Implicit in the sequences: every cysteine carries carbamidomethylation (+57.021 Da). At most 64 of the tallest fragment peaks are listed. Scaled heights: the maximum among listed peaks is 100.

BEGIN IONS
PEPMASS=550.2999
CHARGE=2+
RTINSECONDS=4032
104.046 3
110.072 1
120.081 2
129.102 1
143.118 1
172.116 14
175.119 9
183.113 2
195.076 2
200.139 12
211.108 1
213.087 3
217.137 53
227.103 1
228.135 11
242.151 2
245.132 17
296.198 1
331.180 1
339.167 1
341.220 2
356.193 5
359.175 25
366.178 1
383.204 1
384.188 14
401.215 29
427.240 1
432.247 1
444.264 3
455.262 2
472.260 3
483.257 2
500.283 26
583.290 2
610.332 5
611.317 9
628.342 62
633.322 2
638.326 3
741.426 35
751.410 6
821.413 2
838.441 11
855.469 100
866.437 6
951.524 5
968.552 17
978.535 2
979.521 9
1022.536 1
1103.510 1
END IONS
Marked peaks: 175.119 -> y1 +R, 401.215 -> y3 +PE, 500.283 -> y4 +V, 628.342 -> y5 +Q, 741.426 -> y6 +I, 855.469 -> y7 +N, 968.552 -> y8 +L, 245.132 -> b2 +ML, 359.175 -> b3 +N, 472.260 -> b4 +I, 383.204 -> y3-H2O, 384.188 -> y3-NH3, 483.257 -> y4-NH3, 610.332 -> y5-H2O, 611.317 -> y5-NH3, 838.441 -> y7-NH3, 951.524 -> y8-NH3, 583.290 -> b5-NH3, 217.137 -> a2, 331.180 -> a3, 444.264 -> a4, 200.139 -> internal-LN-CO, 227.103 -> internal-PE, 228.135 -> internal-LN, 242.151 -> internal-IQ, 341.220 -> internal-LNI, 356.193 -> internal-NIQ, 455.262 -> internal-NIQV
Best candidate: MLNIQVPER
Conf.: 0.99
Modifications: none
Formula: C47H82N14O14S
Calculated monoisotopic mass: 1098.5856 Da
Protein: Complex I-49kD (g.26513, A0A1B6EN86)
Position in protein: 72-80
Stretches of unproven order: P7-E8

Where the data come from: Sample conditions: organism: Cuerna striata; material: spermatostyles (pooled from several males); extract: SDS-PAGE gel slice, in-gel tryptic digest; fraction: gel slice 3. The proteins underwent trypsin digestion. Run on Orbitrap Fusion Lumos.